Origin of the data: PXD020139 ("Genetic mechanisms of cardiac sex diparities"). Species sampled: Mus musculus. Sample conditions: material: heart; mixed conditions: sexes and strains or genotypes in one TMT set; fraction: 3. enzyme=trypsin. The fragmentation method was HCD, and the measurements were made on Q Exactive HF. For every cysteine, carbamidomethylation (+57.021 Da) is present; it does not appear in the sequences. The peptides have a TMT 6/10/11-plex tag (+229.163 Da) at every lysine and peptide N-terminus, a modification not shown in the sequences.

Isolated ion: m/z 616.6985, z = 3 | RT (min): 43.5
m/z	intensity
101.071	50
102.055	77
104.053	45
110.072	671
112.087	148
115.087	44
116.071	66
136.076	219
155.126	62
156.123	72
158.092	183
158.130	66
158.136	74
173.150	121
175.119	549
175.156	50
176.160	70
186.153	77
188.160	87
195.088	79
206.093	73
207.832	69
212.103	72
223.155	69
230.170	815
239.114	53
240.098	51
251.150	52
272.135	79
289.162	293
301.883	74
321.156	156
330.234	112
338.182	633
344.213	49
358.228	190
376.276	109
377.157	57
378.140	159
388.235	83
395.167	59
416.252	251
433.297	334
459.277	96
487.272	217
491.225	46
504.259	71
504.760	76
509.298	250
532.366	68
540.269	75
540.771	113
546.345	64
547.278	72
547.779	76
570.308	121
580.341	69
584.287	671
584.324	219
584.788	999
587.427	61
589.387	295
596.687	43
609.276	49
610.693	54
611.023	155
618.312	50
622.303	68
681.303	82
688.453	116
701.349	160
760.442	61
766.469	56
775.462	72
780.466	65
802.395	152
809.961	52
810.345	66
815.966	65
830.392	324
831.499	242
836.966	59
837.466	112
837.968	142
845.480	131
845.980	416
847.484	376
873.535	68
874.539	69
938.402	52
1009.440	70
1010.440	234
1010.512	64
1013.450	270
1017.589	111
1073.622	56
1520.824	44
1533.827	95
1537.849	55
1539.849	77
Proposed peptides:
* KEDIEKENR (probable)
Elemental formula: C71[13C]12H141N18[15N]3O25
Monoisotopic mass: 1847.0721 Da
Intensity explained: 24%
Backbone bonds with an ion: 5 of 8
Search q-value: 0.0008
Organism: Mus musculus
Residues the ladder does not order: E2-D3, I4-E5, K6-E7
What each peak is: 102.055: imm(E) | 112.087: imm(R-NH3) | 158.092: y1-NH3+ | 175.119: y1+ | 230.170: cleaved tag | 272.135: y2-NH3+ | 289.162: y2+ | 388.235: y4++ | 416.252: b3++ | 509.298: y6++ | 587.427: b1+ | 610.693: precursor-H2O+++ | 611.023: precursor-NH3+++ | 775.462: y4+ | 780.466: b7++ | 831.499: b3+ | 1017.589: y6+ | 1073.622: b5+